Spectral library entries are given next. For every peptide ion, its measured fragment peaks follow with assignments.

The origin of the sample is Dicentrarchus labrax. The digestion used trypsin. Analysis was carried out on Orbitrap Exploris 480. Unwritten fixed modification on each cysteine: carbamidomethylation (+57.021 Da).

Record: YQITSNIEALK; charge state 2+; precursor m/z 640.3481
• 120.08=55
• 129.10=20 y1-H2O
• 130.09=7 y1-NH3
• 133.04=11
• 136.08=100 Imm-Y
• 145.10=14
• 147.04=4
• 147.11=13 y1
• 159.09=5
• 165.10=3
• 169.13=7
• 173.09=6
• 175.12=17
• 181.10=38
• 184.11=10
• 186.12=4
• 187.14=5
• 197.13=7
• 199.18=14
• 200.14=5
• 205.10=3
• 207.11=7
• 212.10=4
• 215.14=4
• 227.18=6
• 251.15=5
• 260.20=4 y2
• 264.13=4 a2
• 267.11=4
• 269.11=5
• 275.10=11 b2-NH3
• 292.13=46 b2
• 310.21=5
• 331.23=6 y3
• 460.28=6 y4
• 487.30=15
• 549.81=5 y10-H2O++
• 571.28=5
• 583.35=13
• 600.39=23
• 616.31=6
• 623.35=7
• 632.33=4
• 646.35=25
• 686.30=5
• 699.46=7
• 713.34=4
• 729.38=5
• 759.44=7
• 773.34=6
• 774.46=9
• 808.44=4
• 813.50=7
• 872.52=11
• 875.49=29 y8
• 918.97=4
• 919.46=4
• 971.59=6
• 988.57=36 y9
• 1039.59=4
• 1040.58=4
• 1068.65=25
• 1099.60=7 y10-NH3
• 1103.58=4
How sure: confident, 99%

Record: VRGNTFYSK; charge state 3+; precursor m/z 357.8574
• 120.08=100 b2-NH3++
• 128.11=3
• 129.10=36 y1-H2O
• 130.09=23 y1-NH3
• 136.08=29 Imm-Y
• 147.11=41 y1
• 175.12=4
• 186.09=4
• 191.61=4
• 199.11=4 y3++
• 216.13=12 y2-H2O
• 221.13=5
• 223.11=7 internal YS-CO
• 233.13=7
• 234.14=56 y2
• 239.15=10 b2-NH3
• 241.65=8
• 242.14=9
• 246.18=3
• 250.65=7
• 251.10=4 internal YS
• 255.64=4 b5-H2O++
• 256.18=4 b2
• 262.09=4
• 264.16=3
• 264.65=2 b5++
• 283.15=5
• 285.01=3
• 285.65=3
• 287.01=12
• 288.01=2
• 293.66=5
• 301.68=2
• 306.67=5
• 309.12=5
• 313.20=2 b3
• 315.18=15
• 315.67=15
• 324.19=5
• 326.69=4
• 328.17=3 internal RGN
• 329.19=3
• 330.23=2
• 341.02=4
• 379.20=4 y3-H2O
• 384.20=3
• 397.21=53 y3
• 399.25=6 a4
• 401.22=3
• 404.19=2
• 412.70=4
• 427.24=27 b4
• 456.27=3
• 467.28=9
• 470.31=3
• 484.26=8
• 500.29=17 a5
• 510.28=12 b5-H2O
• 528.29=34 b5
• 544.28=11 y4
• 555.29=2
• 647.36=3 a6
• 658.33=3 b6-NH3
• 675.36=2 b6
How sure: confident, 99%

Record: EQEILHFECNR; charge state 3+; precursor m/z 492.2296
• 120.08=16 Imm-F
• 129.07=53
• 129.10=27
• 136.08=12
• 145.10=62
• 147.08=6
• 147.11=12
• 157.13=9
• 166.06=11
• 169.13=6
• 173.09=40
• 175.12=14 y1
• 180.10=37
• 183.15=33
• 195.08=13
• 197.13=9
• 199.14=7
• 199.18=6
• 211.14=18
• 212.10=18
• 215.14=15
• 223.07=7
• 223.16=7
• 234.12=7
• 240.10=45 b2-H2O
• 241.08=8 b2-NH3
• 243.13=9
• 251.15=27
• 254.16=8
• 261.13=16
• 286.18=12
• 294.18=29
• 308.18=8
• 352.11=11
• 358.18=7
• 364.23=6 internal ILH
• 369.14=10 b3-H2O
• 400.22=6
• 419.19=7
• 431.68=86 y6++
• 433.21=6
• 449.19=16 y3
• 480.25=6
• 488.23=38 y7++
• 521.80=50
• 544.77=16 y8++
• 563.32=10
• 578.23=30 y4
• 586.30=7
• 595.31=14
• 600.28=19 y9-H2O++
• 604.34=17
• 609.29=21 y9++
• 655.79=16
• 664.81=14 y10-NH3++
• 671.35=11
• 725.30=100 y5
• 733.38=31
• 832.45=50
• 862.36=31 y6
• 914.50=6
• 945.54=7
• 975.45=10 y7
• 1042.59=41
How sure: confident, 99%